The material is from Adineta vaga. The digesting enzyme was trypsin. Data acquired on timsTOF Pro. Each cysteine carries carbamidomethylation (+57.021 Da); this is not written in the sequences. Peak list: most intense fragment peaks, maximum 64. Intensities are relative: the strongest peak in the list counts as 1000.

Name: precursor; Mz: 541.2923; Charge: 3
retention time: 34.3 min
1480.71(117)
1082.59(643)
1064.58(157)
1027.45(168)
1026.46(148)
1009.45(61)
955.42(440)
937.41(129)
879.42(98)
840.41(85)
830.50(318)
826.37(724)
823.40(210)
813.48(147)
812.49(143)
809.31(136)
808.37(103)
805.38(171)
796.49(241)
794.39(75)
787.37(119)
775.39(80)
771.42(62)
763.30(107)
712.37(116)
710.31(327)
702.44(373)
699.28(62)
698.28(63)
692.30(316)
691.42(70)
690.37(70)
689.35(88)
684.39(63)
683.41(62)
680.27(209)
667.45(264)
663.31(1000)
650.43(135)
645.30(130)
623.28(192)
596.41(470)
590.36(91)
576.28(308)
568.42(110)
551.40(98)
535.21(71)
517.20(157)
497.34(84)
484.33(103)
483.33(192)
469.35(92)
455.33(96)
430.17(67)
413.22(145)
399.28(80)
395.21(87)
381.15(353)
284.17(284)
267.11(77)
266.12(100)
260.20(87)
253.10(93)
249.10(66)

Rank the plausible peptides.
{"KIAVALAEYSYEHK": "confident, 99%"}

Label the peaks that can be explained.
{"EH-H2O internal": 249.10, "EH internal": 267.11, "y2": 284.17, "y3": 413.22, "YEH internal": 430.17, "a5": 455.33, "b5": 483.33, "SYEH internal": 517.20, "a6": 568.42, "y4": 576.28, "b6": 596.41, "y5-H2O": 645.30, "b7-NH3": 650.43, "y5": 663.31, "b7": 667.45, "b8": 796.49, "y6-H2O": 808.37, "y6": 826.37, "y7-H2O": 937.41, "y7": 955.42, "y8": 1026.46, "y8 13C": 1027.45}

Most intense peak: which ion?
The ion y5 accounts for m/z 663.31: the last 5 residues (SYEHK), charge 1+.

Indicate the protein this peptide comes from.
Malic enzyme (IZO911_LOCUS6413, A0A818HFW8, Adineta steineri), residues 560 to 573; number of other genes with the same peptide: 2.